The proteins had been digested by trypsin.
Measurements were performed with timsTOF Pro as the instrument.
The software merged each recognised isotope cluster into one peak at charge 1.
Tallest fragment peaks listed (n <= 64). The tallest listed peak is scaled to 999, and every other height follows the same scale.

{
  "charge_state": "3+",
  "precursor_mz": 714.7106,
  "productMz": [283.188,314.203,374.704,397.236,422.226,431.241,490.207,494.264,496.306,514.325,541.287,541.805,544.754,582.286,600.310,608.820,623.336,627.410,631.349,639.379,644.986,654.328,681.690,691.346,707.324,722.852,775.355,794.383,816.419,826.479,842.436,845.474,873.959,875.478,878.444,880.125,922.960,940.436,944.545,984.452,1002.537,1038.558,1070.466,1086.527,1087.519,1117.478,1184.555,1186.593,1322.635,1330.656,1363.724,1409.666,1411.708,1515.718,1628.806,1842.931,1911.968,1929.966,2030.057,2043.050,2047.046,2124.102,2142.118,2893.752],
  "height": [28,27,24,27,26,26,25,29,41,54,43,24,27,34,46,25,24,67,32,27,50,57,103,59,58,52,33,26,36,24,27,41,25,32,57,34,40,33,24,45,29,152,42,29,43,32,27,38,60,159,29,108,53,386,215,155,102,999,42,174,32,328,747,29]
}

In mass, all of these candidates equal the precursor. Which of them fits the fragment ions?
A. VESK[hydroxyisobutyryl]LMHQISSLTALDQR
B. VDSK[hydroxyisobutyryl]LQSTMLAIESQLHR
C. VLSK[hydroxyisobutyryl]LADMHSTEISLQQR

C

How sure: highly likely
Peak identities: 1929.966 is y16, 2142.118 is p, 1515.718 is y13, 1628.806 is y14, 2043.050 is y17, 1842.931 is y15, 681.690 is y17^3, 1911.968 is y16-18, 627.410 is b5, 691.346 is b12-17^2, 514.325 is b4, 722.852 is y12^2, 541.287 is b9^2, 496.306 is b4-18, 631.349 is y5, 314.203 is b5^2, 431.241 is y3